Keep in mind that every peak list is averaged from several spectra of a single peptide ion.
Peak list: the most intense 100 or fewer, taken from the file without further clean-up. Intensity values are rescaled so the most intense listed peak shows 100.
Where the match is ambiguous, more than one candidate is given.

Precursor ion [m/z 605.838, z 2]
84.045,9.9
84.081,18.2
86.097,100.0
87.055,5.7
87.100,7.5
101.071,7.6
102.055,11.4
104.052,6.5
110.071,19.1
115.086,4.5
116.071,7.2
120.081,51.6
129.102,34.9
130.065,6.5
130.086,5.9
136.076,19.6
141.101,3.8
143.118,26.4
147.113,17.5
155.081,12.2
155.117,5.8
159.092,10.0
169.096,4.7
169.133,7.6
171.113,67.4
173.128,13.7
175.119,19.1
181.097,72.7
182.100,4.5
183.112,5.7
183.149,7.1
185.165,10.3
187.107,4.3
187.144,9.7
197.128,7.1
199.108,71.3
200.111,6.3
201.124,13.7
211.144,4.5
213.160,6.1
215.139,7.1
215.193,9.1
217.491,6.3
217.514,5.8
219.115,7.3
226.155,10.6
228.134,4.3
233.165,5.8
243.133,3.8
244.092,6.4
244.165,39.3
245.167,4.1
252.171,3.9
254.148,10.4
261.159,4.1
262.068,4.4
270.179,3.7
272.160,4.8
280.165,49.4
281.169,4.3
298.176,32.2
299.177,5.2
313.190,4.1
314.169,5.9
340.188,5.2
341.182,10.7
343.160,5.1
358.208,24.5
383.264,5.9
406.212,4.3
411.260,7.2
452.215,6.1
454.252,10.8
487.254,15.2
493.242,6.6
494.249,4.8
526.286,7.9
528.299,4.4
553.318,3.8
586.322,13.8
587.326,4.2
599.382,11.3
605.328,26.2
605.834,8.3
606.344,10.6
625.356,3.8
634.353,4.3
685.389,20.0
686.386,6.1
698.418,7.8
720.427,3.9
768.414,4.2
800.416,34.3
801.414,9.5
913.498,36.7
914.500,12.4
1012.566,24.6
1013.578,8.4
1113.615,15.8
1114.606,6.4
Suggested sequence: PTVLDVVENPK, 0.99
PTMs: none; Formula: C54H91N13O18; Calculated mass: 1209.6605 Da; Matched intensity: 69%; Bond coverage: 10 of 10; Organism: Escherichia coli
Peak identities:
- y1, 147.113
- y2, 244.165
- y3, 358.208
- y4, 487.254
- y5, 586.322
- y6, 685.389
- y7, 800.416
- y8, 913.498
- y9, 1012.566
- y10, 1113.615
- b2, 199.108
- b3, 298.176
- b4, 411.260
- b5, 526.286
- b6, 625.356
- y1-18, 129.102
- y1-17, 130.086
- y2-18, 226.155
- y3-17, 341.182
- b2-18, 181.097
- b3-18, 280.165
- a2, 171.113
- a3, 270.179
- a4, 383.264
- parent^2, 605.834
- int TV-28, 173.128
- int TV-18, 183.112
- int VL-28, 185.165
- int TV, 201.124
- int VL, 213.160
- int EN, 244.092
- int DVV, 314.169
- int VEN, 343.160
- Imm-E-18, 84.045
- Imm-K-17, 84.081
- Imm-L/I, 86.097
- Imm-N, 87.055
- Imm-E, 102.055
- Imm-L/I iso1, 87.100
- b2-18 iso1, 182.100
- b2 iso1, 200.111
- y2 iso1, 245.167
- b3-18 iso1, 281.169
- b3 iso1, 299.177
- y5 iso1, 587.326
- parent^2 iso1, 606.344
- y6 iso1, 686.386
- y7 iso1, 801.414
- y8 iso1, 914.500
- y9 iso1, 1013.578
- y10 iso1, 1114.606

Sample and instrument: The sample was prepared from Escherichia coli. Acquired with HCD fragmentation.